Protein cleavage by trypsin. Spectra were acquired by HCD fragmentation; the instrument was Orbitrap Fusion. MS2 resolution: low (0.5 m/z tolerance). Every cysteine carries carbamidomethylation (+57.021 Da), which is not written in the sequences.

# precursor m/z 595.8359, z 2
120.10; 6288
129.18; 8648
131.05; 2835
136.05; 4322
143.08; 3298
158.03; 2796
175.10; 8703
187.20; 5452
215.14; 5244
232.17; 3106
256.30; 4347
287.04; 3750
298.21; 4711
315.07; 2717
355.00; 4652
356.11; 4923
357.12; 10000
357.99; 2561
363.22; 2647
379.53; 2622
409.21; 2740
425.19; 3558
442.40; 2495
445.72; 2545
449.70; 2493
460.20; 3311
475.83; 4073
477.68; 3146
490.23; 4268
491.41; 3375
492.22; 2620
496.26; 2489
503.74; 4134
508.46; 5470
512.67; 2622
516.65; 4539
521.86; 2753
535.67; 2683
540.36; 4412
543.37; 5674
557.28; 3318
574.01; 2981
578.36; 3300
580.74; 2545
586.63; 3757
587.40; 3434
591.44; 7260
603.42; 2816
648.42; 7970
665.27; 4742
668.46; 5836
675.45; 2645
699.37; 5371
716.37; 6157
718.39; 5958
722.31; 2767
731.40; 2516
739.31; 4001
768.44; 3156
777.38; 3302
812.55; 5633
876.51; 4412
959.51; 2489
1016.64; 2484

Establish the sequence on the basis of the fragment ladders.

Neutral mass 1189.657 Da (precursor m/z 595.8359, 2+).

y ladder from the C-terminus, baseline water + proton = 19.018:
y1 175.10: +156.08 = R
y2 232.17: +57.07 = G
y 591.44: +359.27 = an unresolved gap
y 648.42: +56.98 = G
y 777.38: +128.96 = E
y 876.51: +99.13 = V
Between the last y ion and the whole peptide (MH+): 314.15 = a mass that would fit K/Q + W

b series from the N-terminal end, starting value H+ (1.007):
b 315.07: +314.06 = a mass that would fit K/Q + W
b 543.37: +228.30 = a mass that would fit D + L/I, or E + V, or M + P, or N + N
b 699.37: +156.00 = a mass that would fit R, or G + V
b 812.55: +113.18 = L/I
b 959.51: +146.96 = F
b 1016.64: +57.13 = G
Whole peptide (MH+, less water) minus the last b ion: 156.01 = R

From b 699.37, y 591.44 and the neutral mass: 99.14 = V

The steps fix <314.06>VEGVLFGR, where a mass stands for residues that they leave open. Mass does not tell L from I, so L stands for either.

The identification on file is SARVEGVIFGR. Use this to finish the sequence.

The gap of 314.06 is SAR, calculated 314.170.
The peptide's calculated mass is 1189.657 Da.

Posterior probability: 99%
Fragment ions: 120.10 -> Imm-F, 131.05 -> a2, 158.03 -> y1-NH3, 175.10 -> y1, 232.17 -> y2, 298.21 -> b3-NH3, 315.07 -> b3, 543.37 -> b5, 586.63 -> precursor-H2O²⁺, 591.44 -> y5, 648.42 -> y6, 699.37 -> b7, 777.38 -> y7, 812.55 -> b8, 876.51 -> y8, 959.51 -> b9, 1016.64 -> b10